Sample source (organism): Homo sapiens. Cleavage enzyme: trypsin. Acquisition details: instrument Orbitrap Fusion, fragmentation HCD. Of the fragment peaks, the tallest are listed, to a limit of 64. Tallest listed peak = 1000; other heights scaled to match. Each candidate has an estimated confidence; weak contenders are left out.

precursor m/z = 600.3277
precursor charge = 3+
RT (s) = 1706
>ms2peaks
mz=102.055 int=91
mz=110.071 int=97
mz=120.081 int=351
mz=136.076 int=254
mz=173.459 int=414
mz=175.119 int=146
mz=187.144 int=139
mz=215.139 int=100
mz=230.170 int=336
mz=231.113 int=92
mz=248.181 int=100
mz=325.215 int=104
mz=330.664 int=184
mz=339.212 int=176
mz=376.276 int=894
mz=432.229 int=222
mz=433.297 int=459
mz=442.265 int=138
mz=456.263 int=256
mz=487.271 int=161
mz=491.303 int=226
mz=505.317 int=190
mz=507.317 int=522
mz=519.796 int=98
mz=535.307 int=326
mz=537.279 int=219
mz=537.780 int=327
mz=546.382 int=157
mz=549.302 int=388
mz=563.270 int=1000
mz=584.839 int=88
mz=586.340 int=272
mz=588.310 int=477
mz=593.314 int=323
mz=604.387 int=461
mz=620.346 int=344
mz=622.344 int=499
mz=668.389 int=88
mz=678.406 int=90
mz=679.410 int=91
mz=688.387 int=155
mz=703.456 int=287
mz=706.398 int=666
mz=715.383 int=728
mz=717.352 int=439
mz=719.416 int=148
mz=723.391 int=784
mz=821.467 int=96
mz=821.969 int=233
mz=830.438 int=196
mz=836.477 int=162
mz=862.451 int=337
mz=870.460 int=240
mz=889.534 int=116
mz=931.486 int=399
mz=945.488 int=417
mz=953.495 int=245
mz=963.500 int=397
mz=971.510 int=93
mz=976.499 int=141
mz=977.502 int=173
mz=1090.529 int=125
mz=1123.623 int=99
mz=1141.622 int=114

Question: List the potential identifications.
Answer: [TMT6plex]-QEVEFTITDMK[TMT6plex]
Confidence: firm

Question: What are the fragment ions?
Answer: y1+ (376.276), y4+ (723.391), b4+ (715.383), y2+ (507.317), y3+ (622.344), b6-H2O+ (945.488), b6+ (963.500), immonium F (120.081), b5+ (862.451), intact tag (230.170), b3+ (586.340), y5+ (836.477), b2+ (487.271), immonium E (102.055)

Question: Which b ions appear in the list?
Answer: b2, b3, b4, b5 and b6.